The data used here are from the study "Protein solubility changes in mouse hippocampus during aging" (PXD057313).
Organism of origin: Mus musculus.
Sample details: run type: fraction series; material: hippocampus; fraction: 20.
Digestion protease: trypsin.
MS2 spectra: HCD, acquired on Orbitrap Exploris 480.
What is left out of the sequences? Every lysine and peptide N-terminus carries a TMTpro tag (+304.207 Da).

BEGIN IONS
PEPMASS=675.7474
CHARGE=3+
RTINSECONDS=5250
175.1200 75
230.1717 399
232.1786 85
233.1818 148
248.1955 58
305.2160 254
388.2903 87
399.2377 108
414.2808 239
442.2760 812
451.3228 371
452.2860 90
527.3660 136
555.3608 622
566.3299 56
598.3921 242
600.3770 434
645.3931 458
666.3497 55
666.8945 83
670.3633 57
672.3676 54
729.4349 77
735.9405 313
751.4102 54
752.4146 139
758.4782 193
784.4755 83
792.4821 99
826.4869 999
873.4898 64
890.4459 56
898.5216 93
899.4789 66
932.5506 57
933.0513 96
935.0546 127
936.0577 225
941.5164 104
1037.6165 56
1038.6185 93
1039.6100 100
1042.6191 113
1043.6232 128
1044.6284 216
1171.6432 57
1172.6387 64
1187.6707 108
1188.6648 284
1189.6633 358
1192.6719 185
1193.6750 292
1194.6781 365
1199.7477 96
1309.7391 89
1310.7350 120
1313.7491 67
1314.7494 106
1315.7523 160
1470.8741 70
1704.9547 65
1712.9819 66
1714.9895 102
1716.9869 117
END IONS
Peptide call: HLPKDPMFK, probability 0.99
Modified residues: only the fixed ones; Calculated mass: 2024.2063 Da; Share of listed intensity explained: 50%; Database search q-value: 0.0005; Observed mass: 2024.220 Da; Order taken from the database: P3-K4
Fragment annotation: 305.2160 whole tag | 414.2808 a1 | 442.2760 b1 | 451.3228 y1 | 527.3660 a2 | 555.3608 b2 | 598.3921 y2 | 600.3770 b5^2+ | 645.3931 PKD internal | 729.4349 y3 | 735.9405 y7^2+ | 758.4782 LPKD internal | 792.4821 y8^2+ | 826.4869 y4 | 873.4898 PKDPM internal | 941.5164 y5 | 1199.7477 b5 | 1470.8741 y7